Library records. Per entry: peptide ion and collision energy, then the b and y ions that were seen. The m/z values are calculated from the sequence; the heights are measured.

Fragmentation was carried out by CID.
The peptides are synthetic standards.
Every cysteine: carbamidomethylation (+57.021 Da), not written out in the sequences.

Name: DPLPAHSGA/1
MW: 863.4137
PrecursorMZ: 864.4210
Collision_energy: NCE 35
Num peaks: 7
371.167 30 y4
539.257 480 y6
631.320 50 b6
652.341 90 y7
718.352 120 b7
749.394 999 y8
775.373 10 b8

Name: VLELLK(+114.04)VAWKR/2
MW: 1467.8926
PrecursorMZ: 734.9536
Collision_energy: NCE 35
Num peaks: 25
213.160 60 b2
303.214 230 y2
342.202 270 b3
451.272 90 y6^2
455.286 360 b4
489.293 959 y3
490.811 50 b8^2
507.814 220 y7^2
560.330 919 y4
564.356 450 y8^2
568.370 270 b5
583.850 20 b9^2
628.877 729 y9^2
647.898 30 b10^2
659.399 869 y5
685.419 300 y10^2
810.508 290 b6
901.537 999 y6
909.577 220 b7
980.614 370 b8
1014.621 509 y7
1127.705 230 y8
1166.693 220 b9
1256.747 190 y9
1294.788 100 b10

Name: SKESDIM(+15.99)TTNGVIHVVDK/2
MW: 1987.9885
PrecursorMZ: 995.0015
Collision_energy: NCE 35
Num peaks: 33
345.177 10 b3
432.209 40 b4
460.277 10 y4
505.229 10 b9^2
541.304 10 y10^2
547.236 10 b5
590.761 10 b11^2
591.828 10 y11^2
597.336 60 y5
640.295 10 b12^2
660.320 150 b6
665.345 10 y12^2
721.887 50 y13^2
765.367 30 b14^2
779.401 20 y14^2
807.355 80 b7
809.488 30 y7
814.901 10 b15^2
864.435 130 b16^2
866.509 20 y8
887.438 20 y16^2
908.403 999 b8
921.949 10 b17^2
951.485 50 y17^2
980.552 50 y9
1009.451 20 b9
1081.600 180 y10
1180.515 10 b11
1329.683 50 y12
1392.667 490 b13
1557.794 60 y14
1727.863 50 b16
1842.890 30 b17

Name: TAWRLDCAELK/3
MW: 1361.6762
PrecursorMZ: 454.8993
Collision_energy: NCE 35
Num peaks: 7
173.092 70 b2
260.197 20 y2
502.763 30 y8^2
552.251 20 b9^2
595.803 999 y9^2
620.307 10 y5
631.322 60 y10^2

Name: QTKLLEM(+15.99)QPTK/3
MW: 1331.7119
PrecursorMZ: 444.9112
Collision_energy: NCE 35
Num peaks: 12
310.657 333 y5^2
345.213 999 y3
375.179 666 y6^2
430.731 333 b7^2
431.721 333 y7^2
473.272 666 y4
552.310 666 y9^2
584.377 333 b5
593.810 333 b10^2
602.834 666 y10^2
620.307 999 y5
749.350 333 y6

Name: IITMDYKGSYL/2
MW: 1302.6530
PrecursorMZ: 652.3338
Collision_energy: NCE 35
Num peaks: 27
227.175 250 b2
284.160 10 y5^2
295.165 50 y2
328.223 120 b3
365.692 30 y6^2
382.197 20 y3
423.206 20 y7^2
433.228 10 b7^2
439.219 30 y4
459.264 40 b4
461.739 40 b8^2
488.726 20 y8^2
505.255 60 b9^2
539.250 350 y9^2
567.314 100 y5
574.291 330 b5
586.786 150 b10^2
595.792 140 y10^2
730.377 130 y6
737.354 80 b6
845.404 310 y7
865.449 40 b7
976.444 180 y8
1009.502 150 b9
1077.492 999 y9
1172.566 100 b10
1190.576 40 y10

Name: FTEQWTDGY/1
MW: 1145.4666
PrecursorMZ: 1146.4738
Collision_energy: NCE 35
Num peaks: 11
354.130 20 y3
455.177 40 y4
506.225 170 b4
641.257 480 y5
692.304 749 b5
769.315 200 y6
793.352 380 b6
898.358 110 y7
908.378 999 b7
965.400 559 b8
999.405 40 y8

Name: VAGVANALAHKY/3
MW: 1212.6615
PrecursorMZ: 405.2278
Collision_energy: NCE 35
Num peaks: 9
155.592 20 y2^2
171.113 110 b2
228.134 10 b3
327.203 30 b4
444.240 120 y8^2
493.775 30 y9^2
518.272 20 y4
522.285 999 y10^2
557.804 260 y11^2